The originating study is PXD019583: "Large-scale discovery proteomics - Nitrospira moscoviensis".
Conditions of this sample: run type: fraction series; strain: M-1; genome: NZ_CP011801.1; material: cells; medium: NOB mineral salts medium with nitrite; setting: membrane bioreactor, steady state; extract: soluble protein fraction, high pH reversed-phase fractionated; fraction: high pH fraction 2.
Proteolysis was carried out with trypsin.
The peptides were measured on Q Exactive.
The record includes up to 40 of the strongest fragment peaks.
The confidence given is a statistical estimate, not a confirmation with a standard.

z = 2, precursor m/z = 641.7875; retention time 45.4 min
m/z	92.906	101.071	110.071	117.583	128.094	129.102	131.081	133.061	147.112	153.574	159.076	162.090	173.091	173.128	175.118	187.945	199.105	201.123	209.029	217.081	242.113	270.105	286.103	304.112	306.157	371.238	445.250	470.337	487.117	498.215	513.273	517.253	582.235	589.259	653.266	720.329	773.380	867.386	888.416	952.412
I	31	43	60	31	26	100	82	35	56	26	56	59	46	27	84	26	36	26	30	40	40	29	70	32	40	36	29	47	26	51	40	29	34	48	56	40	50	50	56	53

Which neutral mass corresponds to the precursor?
It comes to 1281.560 Da, via (m/z − 1.00728) × 2.

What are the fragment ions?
{"y1": 175.118, "y2": 306.157, "y4": 582.235, "y5": 653.266, "y8": 952.412, "b2": 159.076, "y8-CH4SO": 888.416, "y11-H2O(2+)": 589.259, "b3-H2O": 242.113, "a2": 131.081}

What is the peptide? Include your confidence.
SATADALAM[+15.9949]EMR - 0.85; or SATADALAMEM[+15.9949]R - 0.15
Localization is not certain.

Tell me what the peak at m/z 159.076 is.
m/z 159.076 represents b2, namely the first 2 residues (SA), charge 1+.

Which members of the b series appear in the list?
b2.

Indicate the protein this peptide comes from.
Putative Vitamin B12 import system, periplasmic binding protein BtuF (NITMOv2_1827, A0A0K2GCB6), residues 144 to 155.